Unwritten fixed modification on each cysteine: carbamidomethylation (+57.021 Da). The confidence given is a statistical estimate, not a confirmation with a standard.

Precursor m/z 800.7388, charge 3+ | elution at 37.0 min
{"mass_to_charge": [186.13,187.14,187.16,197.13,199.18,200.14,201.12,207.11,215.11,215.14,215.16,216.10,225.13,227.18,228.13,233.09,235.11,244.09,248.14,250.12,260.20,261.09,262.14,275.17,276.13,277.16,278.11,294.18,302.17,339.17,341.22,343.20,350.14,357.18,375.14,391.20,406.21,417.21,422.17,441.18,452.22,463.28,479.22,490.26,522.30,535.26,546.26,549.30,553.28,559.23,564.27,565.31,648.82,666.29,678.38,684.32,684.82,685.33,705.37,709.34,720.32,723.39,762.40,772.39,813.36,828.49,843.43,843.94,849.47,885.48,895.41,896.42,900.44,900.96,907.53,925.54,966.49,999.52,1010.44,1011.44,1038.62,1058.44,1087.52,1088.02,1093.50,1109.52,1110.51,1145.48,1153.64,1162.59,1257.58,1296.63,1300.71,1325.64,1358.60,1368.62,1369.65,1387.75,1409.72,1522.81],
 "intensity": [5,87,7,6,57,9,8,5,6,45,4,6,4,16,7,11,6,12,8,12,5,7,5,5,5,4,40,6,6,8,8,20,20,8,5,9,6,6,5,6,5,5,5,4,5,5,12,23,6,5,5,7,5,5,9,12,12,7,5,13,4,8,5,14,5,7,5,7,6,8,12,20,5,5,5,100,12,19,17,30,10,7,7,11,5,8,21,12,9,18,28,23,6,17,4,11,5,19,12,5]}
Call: LINEMNYLISQDKDGLFMQK
Probability: 99%
Modifications: none
Elemental formula: C106H170N26O33S2
Calculated monoisotopic mass: 2399.1865 Da
Share of listed intensity explained: 16%
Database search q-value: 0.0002
What each peak is: 275.17: y2, 406.21: y3, 553.28: y4, 723.39: y6, 966.49: y8, 1296.63: y11, 648.82: y11^2+, 1409.72: y12, 705.37: y12^2+, 1522.81: y13, 843.43: y14^2+, 900.44: y15^2+, 1087.52: y18^2+, 227.18: b2, 341.22: b3, 199.18: a2, 1088.02: y18^2+ iso1
Another precursor seems to contribute: TIQFVDWCPTGFK, 2+, precursor 799.89. Ions: 215.14: b2, 294.18: y2, 343.20: b3, 549.30: y5, 709.34: y6, 895.41: y7, 1010.44: y8, 1109.52: y9

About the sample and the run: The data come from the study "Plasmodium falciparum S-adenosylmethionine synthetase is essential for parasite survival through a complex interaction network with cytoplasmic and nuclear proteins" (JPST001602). Sample details: organism: Plasmodium falciparum; strain: NF54; extract: streptavidin pull-down of biotinylated proteins; method: nanoLC-MS/MS Orbitrap Exploris 480 DDA positive mode. Digestion enzyme: trypsin. MS2 fragmentation method: HCD.